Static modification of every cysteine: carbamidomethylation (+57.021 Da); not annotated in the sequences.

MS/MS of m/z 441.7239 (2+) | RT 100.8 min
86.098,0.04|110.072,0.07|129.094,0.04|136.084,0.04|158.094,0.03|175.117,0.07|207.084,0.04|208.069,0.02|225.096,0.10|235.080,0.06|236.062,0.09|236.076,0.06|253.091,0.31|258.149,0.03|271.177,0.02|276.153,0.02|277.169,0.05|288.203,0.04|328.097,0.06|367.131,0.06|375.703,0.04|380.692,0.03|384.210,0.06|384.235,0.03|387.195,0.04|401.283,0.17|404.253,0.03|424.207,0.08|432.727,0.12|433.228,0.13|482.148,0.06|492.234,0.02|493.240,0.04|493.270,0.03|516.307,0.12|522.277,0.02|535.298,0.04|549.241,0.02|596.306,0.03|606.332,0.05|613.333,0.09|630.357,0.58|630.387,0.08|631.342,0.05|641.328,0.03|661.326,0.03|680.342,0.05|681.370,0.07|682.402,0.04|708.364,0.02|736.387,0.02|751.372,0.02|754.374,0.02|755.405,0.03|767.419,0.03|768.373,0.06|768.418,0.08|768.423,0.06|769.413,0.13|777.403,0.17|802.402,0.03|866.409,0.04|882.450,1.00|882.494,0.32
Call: DHNDILR (0.99)
Modified residues: none | Molecular formula: C36H59N13O13 | Monoisotopic mass: 881.4355 Da | Error: -2.6 ppm | Intensity explained: 39% | Backbone bonds with an ion: 6 of 6 | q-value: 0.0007 | Measured neutral mass: 881.433 Da | Order not fixed by the main ion series: none
Matched peaks: 86.098 L/I immonium, 110.072 H immonium, 158.094 y1-NH3, 175.117 y1, 225.096 a2, 235.080 b2-H2O, 253.091 b2, 271.177 y2-NH3, 288.203 y2, 367.131 b3, 375.703 y6-NH3^2, 384.210 y6^2, 401.283 y3, 432.727 parent-H2O^2, 433.228 parent-H2O^2 iso1, 516.307 y4, 613.333 y5-NH3, 630.357 y5, 767.419 y6

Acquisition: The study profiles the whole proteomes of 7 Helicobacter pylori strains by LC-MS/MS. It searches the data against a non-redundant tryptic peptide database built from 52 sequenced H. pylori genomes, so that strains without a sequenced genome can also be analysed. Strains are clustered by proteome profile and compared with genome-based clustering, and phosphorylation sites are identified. Digestion of the proteins employed trypsin.